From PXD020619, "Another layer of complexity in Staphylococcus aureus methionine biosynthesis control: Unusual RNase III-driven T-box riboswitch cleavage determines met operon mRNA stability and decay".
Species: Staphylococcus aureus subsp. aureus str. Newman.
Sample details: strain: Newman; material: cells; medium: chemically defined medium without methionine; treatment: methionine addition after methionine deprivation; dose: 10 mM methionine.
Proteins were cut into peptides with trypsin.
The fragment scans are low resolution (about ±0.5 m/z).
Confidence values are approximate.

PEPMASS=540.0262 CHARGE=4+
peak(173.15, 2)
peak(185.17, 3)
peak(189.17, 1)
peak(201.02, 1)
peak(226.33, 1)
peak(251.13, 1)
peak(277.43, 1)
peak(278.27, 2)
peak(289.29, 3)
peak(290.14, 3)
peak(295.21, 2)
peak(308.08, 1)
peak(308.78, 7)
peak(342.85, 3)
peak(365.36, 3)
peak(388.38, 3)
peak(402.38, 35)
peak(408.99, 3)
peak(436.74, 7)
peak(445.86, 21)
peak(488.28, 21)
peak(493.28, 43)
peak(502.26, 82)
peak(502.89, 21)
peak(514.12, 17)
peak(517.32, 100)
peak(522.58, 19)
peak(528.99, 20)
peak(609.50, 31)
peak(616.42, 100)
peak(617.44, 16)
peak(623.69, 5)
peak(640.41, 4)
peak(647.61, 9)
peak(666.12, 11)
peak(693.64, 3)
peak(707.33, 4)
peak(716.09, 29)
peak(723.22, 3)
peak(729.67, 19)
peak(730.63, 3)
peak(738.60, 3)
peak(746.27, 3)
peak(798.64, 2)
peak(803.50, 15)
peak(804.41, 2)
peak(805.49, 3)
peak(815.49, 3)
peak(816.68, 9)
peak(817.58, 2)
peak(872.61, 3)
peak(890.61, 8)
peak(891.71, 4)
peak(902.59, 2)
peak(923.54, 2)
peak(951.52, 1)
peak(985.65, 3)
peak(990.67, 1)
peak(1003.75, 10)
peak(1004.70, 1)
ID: no confident match
Observed mass: 2156.076 Da